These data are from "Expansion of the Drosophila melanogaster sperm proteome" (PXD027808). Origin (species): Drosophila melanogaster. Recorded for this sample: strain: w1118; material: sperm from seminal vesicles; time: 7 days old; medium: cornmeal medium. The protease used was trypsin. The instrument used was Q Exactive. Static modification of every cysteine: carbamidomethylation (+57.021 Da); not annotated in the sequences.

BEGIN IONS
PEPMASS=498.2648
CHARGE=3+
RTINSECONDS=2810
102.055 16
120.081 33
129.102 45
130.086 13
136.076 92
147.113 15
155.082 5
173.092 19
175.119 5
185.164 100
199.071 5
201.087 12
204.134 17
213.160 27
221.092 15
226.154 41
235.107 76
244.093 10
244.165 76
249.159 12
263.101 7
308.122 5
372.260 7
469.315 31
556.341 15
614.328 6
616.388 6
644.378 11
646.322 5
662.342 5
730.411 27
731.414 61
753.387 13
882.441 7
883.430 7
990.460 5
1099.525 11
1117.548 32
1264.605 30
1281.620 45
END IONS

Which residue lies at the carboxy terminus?
K, lysine.

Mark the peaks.
147.113: y1 | 244.165: y2 | 372.260: y3 | 469.315: y4 | 616.388: y5 | 730.411: y6 | 1117.548: y10 | 213.160: b2 | 129.102: y1-H2O | 130.086: y1-NH3 | 226.154: y2-H2O | 185.164: a2 | 221.092: internal-YG | 244.093: internal-NE | 308.122: internal-YGS | 102.055: imm(E) | 120.081: imm(F) | 136.076: imm(Y)

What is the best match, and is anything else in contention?
VIYGSNENFPKPK
Posterior probability: 0.99
Other contenders: -

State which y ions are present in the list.
y1, y2, y3, y4, y5, y6 and y10.

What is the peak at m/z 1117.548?
That's y10 at m/z 1117.548, in other words the last 10 residues (GSNENFPKPK), charge 1+.

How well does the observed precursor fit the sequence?
Error in ppm: +0.3 (calculated m/z 498.2647).

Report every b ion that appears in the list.
b2.